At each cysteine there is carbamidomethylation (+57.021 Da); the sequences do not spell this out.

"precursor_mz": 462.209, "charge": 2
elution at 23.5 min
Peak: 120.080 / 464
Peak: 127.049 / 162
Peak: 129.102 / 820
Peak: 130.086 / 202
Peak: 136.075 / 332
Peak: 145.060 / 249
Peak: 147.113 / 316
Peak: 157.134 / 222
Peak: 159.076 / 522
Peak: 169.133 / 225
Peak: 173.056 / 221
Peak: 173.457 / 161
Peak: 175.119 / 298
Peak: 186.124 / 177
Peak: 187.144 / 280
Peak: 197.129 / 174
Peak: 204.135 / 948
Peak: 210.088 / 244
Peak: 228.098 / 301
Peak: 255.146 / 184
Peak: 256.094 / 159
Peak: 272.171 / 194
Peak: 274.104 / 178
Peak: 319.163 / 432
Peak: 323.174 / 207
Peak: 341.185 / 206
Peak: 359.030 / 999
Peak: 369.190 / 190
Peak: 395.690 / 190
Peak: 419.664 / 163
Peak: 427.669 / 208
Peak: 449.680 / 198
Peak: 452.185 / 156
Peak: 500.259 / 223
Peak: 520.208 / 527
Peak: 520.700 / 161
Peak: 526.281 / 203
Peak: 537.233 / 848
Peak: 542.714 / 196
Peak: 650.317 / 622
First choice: DGTIW[Dioxidation]DGK
How sure: highly likely
Modified residues: dioxidation on W5; Formula: C39H58N10O16; Intensity explained: 46%; Bond coverage: 6 of 7; Taxon: Fusobacterium nucleatum
Peaks accounted for:
129.102  y1-H2O
130.086  y1-NH3
145.060  a2
147.113  y1
173.056  b2
186.124  y2-H2O
204.135  y2
256.094  b3-H2O
274.104  b3
319.163  y3
395.690  y7-H2O++
520.208  y4-NH3
537.233  y4
650.317  y5

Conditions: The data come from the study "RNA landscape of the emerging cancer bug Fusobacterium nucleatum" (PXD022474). This sample is of Fusobacterium nucleatum subsp. nucleatum ATCC 23726 origin. The study maps the RNA landscape of Fusobacterium nucleatum and tests the regulatory sRNA FoxI by proteomics. Total protein or outer membrane fractions were analysed from bacteria carrying an empty vector, a FoxI overexpression plasmid, or a plasmid expressing the mutant FoxI-3C, with a gel region of interest analysed. Recorded for this sample: strain: ATCC 23726. Digest: trypsin. MS instrument: Orbitrap Fusion | fragmentation: HCD.